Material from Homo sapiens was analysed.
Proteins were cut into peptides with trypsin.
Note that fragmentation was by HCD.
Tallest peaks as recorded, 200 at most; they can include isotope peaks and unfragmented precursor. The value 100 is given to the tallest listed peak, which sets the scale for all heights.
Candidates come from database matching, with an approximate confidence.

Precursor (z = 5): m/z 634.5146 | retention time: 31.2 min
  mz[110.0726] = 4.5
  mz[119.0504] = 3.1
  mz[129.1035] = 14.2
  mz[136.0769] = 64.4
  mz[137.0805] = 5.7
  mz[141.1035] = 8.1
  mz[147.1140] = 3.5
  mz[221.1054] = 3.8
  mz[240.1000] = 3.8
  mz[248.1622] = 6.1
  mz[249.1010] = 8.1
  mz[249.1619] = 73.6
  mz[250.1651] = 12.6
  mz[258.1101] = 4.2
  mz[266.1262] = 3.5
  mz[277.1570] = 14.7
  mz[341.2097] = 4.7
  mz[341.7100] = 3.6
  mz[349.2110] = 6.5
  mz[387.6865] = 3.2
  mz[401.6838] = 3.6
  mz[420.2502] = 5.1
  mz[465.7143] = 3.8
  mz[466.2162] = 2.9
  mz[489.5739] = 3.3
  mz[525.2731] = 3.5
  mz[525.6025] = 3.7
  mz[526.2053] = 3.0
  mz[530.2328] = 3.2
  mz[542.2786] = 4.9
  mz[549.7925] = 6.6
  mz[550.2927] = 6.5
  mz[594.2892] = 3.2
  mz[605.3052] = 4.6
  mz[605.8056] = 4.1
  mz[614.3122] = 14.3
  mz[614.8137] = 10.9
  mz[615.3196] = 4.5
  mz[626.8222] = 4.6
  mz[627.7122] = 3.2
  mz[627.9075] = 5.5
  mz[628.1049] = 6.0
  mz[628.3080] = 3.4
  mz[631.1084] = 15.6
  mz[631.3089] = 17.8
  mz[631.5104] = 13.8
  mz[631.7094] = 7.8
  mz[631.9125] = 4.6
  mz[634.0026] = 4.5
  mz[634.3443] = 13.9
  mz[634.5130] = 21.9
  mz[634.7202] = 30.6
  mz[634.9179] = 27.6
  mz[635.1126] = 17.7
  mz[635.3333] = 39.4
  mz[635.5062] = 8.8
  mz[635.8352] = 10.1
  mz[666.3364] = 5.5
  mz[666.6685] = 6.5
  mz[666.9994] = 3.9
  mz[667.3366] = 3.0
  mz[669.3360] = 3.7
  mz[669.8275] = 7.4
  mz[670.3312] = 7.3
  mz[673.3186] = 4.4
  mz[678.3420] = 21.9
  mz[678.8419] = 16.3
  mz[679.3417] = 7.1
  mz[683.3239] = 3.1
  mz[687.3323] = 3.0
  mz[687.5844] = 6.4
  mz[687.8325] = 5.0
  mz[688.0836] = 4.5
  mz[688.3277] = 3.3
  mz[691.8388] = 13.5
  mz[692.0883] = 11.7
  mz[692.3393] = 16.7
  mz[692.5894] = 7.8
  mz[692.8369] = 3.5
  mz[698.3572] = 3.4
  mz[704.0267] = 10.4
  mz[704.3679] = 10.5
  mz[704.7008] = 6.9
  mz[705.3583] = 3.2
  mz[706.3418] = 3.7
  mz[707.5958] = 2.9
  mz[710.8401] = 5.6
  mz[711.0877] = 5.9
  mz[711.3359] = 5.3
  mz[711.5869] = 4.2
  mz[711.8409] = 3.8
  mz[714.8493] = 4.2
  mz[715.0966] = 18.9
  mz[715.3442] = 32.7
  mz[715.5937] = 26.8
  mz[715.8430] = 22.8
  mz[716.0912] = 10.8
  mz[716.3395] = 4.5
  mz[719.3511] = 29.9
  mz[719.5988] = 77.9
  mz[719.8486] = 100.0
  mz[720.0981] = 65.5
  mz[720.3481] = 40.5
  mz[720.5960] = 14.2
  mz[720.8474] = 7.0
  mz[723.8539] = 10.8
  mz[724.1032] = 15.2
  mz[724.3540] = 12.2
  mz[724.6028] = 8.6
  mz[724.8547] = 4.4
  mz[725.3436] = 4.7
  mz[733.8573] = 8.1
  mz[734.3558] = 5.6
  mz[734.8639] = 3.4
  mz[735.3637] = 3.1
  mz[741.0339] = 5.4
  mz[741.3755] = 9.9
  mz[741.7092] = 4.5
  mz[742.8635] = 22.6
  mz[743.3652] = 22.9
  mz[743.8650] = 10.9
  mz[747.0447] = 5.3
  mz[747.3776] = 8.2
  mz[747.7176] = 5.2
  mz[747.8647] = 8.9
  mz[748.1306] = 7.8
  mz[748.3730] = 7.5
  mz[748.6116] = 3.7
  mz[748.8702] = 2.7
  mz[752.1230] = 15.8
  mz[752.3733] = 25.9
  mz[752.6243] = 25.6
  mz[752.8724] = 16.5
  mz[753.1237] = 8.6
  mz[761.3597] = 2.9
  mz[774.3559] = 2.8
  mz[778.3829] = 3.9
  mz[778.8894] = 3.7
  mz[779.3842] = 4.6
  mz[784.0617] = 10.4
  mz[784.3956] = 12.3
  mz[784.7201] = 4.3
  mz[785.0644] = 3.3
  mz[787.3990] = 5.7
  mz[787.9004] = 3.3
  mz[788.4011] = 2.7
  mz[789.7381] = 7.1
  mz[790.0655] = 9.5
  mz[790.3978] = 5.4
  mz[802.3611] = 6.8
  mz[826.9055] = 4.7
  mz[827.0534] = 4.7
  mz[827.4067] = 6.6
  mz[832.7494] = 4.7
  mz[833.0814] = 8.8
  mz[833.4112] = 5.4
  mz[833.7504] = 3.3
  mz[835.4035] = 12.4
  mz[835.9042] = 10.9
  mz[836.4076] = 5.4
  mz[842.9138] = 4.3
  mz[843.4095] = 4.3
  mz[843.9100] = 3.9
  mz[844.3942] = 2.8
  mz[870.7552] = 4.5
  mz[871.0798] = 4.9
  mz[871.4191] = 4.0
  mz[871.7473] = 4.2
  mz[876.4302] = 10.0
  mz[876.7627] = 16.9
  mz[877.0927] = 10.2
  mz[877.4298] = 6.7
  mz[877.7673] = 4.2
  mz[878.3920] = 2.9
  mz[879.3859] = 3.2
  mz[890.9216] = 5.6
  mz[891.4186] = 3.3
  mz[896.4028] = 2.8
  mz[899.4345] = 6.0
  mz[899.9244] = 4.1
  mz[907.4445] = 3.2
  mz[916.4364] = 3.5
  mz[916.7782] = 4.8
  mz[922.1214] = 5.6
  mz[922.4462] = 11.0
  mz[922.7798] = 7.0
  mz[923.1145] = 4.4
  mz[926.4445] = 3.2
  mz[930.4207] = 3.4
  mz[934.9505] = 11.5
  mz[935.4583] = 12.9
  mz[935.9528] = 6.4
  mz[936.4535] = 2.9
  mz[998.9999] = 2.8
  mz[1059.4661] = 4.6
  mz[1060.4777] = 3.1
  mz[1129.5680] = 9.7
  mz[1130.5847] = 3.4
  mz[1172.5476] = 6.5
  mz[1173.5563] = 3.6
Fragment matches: {"147.1140": "y1", "248.1622": "y2", "349.2110": "y3", "420.2502": "y4", "549.7925": "y9(2+)", "614.3122": "y10(2+)", "678.3420": "y11(2+)", "742.8635": "y12(2+)", "835.4035": "y14(2+)", "899.4345": "y15(2+)", "934.9505": "y16(2+)", "998.9999": "y17(2+)", "666.3364": "y17(3+)", "704.0267": "y18(3+)", "747.0447": "y19(3+)", "789.7381": "y20(3+)", "832.7494": "y21(3+)", "876.4302": "y22(3+)", "922.1214": "y23(3+)", "277.1570": "b2", "542.2786": "b4", "673.3186": "b5", "802.3611": "b6", "401.6838": "b6(2+)", "930.4207": "b7", "465.7143": "b7(2+)", "1059.4661": "b8", "530.2328": "b8(2+)", "1172.5476": "b9", "842.9138": "b14(2+)", "907.4445": "b15(2+)", "129.1035": "y1-18", "605.3052": "y10-18(2+)", "669.3360": "y11-18(2+)", "669.8275": "y11-17(2+)", "733.8573": "y12-18(2+)", "890.9216": "y15-17(2+)", "926.4445": "y16-17(2+)", "741.3755": "b12-18(2+)", "249.1619": "a2", "631.1084": "precursor-17(5+)", "634.5130": "precursor(5+)", "110.0726": "H immonium", "136.0769": "Y immonium", "137.0805": "Y immonium M+1", "250.1651": "a2 M+1", "466.2162": "b7(2+) M+1", "550.2927": "y9(2+) M+1", "605.8056": "y10-18(2+) M+1", "614.8137": "y10(2+) M+1", "615.3196": "y10(2+) M+2", "631.3089": "precursor-17(5+) M+1", "631.5104": "precursor-17(5+) M+2", "631.7094": "precursor-17(5+) M+3", "666.6685": "y17(3+) M+1", "666.9994": "y17(3+) M+2", "667.3366": "y17(3+) M+3", "670.3312": "y11-17(2+) M+1", "678.8419": "y11(2+) M+1", "679.3417": "y11(2+) M+2", "734.3558": "y12-18(2+) M+1", "734.8639": "y12-18(2+) M+2", "735.3637": "y12-18(2+) M+3", "743.3652": "y12(2+) M+1", "743.8650": "y12(2+) M+2", "747.3776": "y19(3+) M+1", "747.7176": "y19(3+) M+2", "790.0655": "y20(3+) M+1", "790.3978": "y20(3+) M+2", "833.0814": "y21(3+) M+1", "833.4112": "y21(3+) M+2", "833.7504": "y21(3+) M+3", "835.9042": "y14(2+) M+1", "836.4076": "y14(2+) M+2", "843.4095": "b14(2+) M+1", "843.9100": "b14(2+) M+2", "876.7627": "y22(3+) M+1", "877.0927": "y22(3+) M+2", "877.4298": "y22(3+) M+3", "891.4186": "y15-17(2+) M+1", "935.4583": "y16(2+) M+1", "935.9528": "y16(2+) M+2", "936.4535": "y16(2+) M+3", "1060.4777": "b8 M+1", "1173.5563": "b9 M+1"}
Top candidate: YIQHMEQELKAQGQEQEQERQHATTK
P(correct): 0.99
Modifications: none
Molecular formula: C132H210N42O47S
Theoretical neutral mass: 3167.5054 Da
Bonds covered: 19 of 25
From protein: E3 ubiquitin-protein ligase RNF25 (RNF25, Q96BH1)
Taxon: Homo sapiens
Measured neutral mass: 3167.537 Da
Order not shown by the fragments: Y1-I2, G13-Q14, Q18-H22